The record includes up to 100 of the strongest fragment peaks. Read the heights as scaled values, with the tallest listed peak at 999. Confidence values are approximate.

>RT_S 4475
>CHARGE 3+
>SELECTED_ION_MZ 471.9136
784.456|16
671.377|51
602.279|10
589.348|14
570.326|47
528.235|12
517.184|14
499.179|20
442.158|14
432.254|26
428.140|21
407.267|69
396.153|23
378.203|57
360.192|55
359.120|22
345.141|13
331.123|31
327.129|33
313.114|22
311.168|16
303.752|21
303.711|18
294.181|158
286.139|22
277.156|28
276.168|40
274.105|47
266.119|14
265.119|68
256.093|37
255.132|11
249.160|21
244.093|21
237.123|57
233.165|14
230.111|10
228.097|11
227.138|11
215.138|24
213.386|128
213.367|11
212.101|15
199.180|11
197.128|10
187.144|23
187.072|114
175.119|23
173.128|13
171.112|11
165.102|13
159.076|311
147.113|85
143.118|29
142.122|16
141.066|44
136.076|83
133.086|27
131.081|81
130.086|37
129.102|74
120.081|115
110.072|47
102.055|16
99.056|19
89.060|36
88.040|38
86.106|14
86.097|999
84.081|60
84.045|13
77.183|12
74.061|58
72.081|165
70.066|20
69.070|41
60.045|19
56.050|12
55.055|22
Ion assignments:
| m/z | ion |
|---|---|
| 147.113 | y1 |
| 74.061 | y1 2+ |
| 294.181 | y2 |
| 407.267 | y3 |
| 570.326 | y4 |
| 671.377 | y5 |
| 784.456 | y6 |
| 187.072 | b2 |
| 274.105 | b3 |
| 345.141 | b4 |
| 517.184 | b6 |
| 129.102 | y1-H2O |
| 130.086 | y1-NH3 |
| 277.156 | y2-NH3 |
| 256.093 | b3-H2O |
| 327.129 | b4-H2O |
| 442.158 | b5-H2O |
| 499.179 | b6-H2O |
| 88.040 | a1 |
| 159.076 | a2 |
| 143.118 | internal GI-CO |
| 171.112 | internal GI |
| 187.144 | internal LT-CO |
| 197.128 | internal LT-H2O |
| 215.138 | internal LT |
| 237.123 | internal TY-CO |
| 244.093 | internal ADG |
| 265.119 | internal TY |
| 286.139 | internal DGI |
| 331.123 | internal SADG |
| 360.192 | internal LTY-H2O |
| 378.203 | internal LTY |
| 60.045 | imm. S |
| 84.081 | imm. K-NH3 |
| 86.097 | imm. L/I |
| 120.081 | imm. F |
| 136.076 | imm. Y |
Matches:
- DASADGILTYLFK (secure, 99%)
Modifications: none; Chemical formula: C65H100N14O21; Theoretical neutral mass: 1412.7187 Da; Precursor mass error: +0.2 ppm; Backbone bonds with an ion: 10 of 12; Taxon: Fructobacillus tropaeoli; Precursor neutral mass: 1412.719 Da; Residues the ladder does not order: D1-A2, D5-G6

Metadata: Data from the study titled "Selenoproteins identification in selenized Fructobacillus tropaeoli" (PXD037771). Organism of origin: Fructobacillus tropaeoli. The sample: strain: CRL 2034; material: cell-free extract; medium: MRSf; time: 24 h growth; extract: size-exclusion chromatography selenium peak fraction, trypsin digest. Digestion enzyme: trypsin. These are HCD spectra acquired on Q Exactive HF.